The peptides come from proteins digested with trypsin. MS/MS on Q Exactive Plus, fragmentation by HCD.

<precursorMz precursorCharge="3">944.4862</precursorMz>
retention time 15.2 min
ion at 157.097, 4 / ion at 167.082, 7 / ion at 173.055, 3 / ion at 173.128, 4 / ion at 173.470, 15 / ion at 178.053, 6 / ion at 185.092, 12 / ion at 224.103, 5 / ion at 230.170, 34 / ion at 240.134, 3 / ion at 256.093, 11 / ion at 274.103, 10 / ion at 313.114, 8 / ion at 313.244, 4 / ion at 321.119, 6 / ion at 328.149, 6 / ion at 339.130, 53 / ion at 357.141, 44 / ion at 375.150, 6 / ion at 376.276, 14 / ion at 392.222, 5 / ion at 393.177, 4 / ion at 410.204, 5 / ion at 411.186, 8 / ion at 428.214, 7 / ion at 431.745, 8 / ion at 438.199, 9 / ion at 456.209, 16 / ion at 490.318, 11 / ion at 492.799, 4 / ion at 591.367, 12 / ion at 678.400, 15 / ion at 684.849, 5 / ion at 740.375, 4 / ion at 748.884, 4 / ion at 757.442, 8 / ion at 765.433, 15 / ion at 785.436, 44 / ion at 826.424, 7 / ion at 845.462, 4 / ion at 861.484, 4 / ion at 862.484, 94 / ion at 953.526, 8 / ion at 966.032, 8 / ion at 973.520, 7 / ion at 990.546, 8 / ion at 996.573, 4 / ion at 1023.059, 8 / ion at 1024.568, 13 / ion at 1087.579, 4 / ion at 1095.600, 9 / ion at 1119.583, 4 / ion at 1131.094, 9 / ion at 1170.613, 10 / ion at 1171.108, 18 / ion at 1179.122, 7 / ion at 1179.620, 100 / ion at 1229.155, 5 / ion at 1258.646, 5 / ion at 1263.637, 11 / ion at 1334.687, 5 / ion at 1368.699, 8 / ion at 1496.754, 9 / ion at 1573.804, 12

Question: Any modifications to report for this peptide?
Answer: Yes, list a TMT 6/10/11-plex tag on K10 and a TMT 6/10/11-plex tag on K24.

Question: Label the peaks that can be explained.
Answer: 376.28 (y(1) +K[+229.1629]); 490.32 (y(2) +N); 591.37 (y(3) +T); 678.40 (y(4) +S); 765.43 (y(5) +S); 862.48 (y(6) +P); 431.75 (y(6)++); 990.55 (y(7) +Q); 1119.58 (y(8) +E); 1263.64 (y(10) +GS); 1334.69 (y(11) +A); 1573.80 (y(14) +PAA); 966.03 (y(15)++ +K[+229.1629]); 1023.06 (y(16)++ +N); 1087.58 (y(17)++ +E); 1131.09 (y(18)++ +S); 1179.62 (y(19)++ +P); 1229.16 (y(20)++ +V); 173.06 (b(2) +DG); 274.10 (b(3) +T); 375.15 (b(4) +T); 1258.65 (b(10)); 845.46 (y(6)-NH3); 973.52 (y(7)-NH3); 1170.61 (y(19)-H2O++); 1171.11 (y(19)-NH3++); 256.09 (b(3)-H2O); 357.14 (b(4)-H2O); 456.21 (b(5)-H2O); 157.10 (internal-PS-CO); 167.08 (internal-PS-H2O); 185.09 (internal-PS); 240.13 (internal-PAA); 785.44 (internal-PSENK[+229.1629]); 230.17 (cleaved tag)

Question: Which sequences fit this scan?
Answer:
1) DGTTVPSENK[+229.1629]PAAAGSEQPSSTNK[+229.1629] | 99%